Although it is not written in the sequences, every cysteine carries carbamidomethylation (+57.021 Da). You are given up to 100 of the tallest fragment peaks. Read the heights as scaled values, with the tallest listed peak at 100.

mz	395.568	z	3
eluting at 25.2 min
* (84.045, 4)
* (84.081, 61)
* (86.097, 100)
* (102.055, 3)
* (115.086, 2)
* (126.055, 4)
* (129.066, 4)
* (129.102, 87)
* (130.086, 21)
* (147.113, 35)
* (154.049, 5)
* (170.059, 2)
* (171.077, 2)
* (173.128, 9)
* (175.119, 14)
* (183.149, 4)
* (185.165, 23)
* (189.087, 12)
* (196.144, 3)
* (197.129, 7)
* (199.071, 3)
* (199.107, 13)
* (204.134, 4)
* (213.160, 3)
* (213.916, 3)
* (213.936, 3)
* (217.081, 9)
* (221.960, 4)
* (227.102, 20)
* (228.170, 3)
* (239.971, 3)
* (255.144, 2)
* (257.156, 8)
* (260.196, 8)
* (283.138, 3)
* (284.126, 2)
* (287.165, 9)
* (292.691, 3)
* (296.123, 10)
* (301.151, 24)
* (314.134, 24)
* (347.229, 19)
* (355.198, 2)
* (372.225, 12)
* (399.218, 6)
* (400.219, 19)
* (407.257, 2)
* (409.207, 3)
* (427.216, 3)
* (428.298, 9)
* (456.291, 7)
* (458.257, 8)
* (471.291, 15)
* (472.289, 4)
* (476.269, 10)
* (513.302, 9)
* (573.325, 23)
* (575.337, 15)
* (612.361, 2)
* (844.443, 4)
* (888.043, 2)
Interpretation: IVKGDVPESLK
Reliability: almost certain
PTMs: none; Calculated mass: 1183.6812 Da; Matched intensity: 70%; Bond coverage: 8 of 10; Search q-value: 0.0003; Observed mass: 1183.682 Da; Order taken from the database: I1-V2, G4-D5
Annotation:
imm(E-H2O) 84.045
imm(K-NH3) 84.081
imm(L/I) 86.097
imm(E) 102.055
y1-H2O 129.102
y1-NH3 130.086
y1 147.113
a2 185.165
b2 213.160
b5++ 257.156
y2 260.196
y5++ 287.165
internal-PES-H2O 296.123
internal-KGD 301.151
internal-PES 314.134
y3 347.229
internal-VKGD 400.219
internal-PESL 427.216
y4-H2O 458.257
y4 476.269
b5 513.302
y5 573.325
b6 612.361
y8 844.443

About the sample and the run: Sample organism: Hyphomicrobium sp. MC8b. Sample conditions: strain: MC8b; material: cells; medium: mineral minimal medium; time: exponential phase; genome: PRJEB40967. Digestion enzyme: trypsin. Data acquired on Q Exactive HF.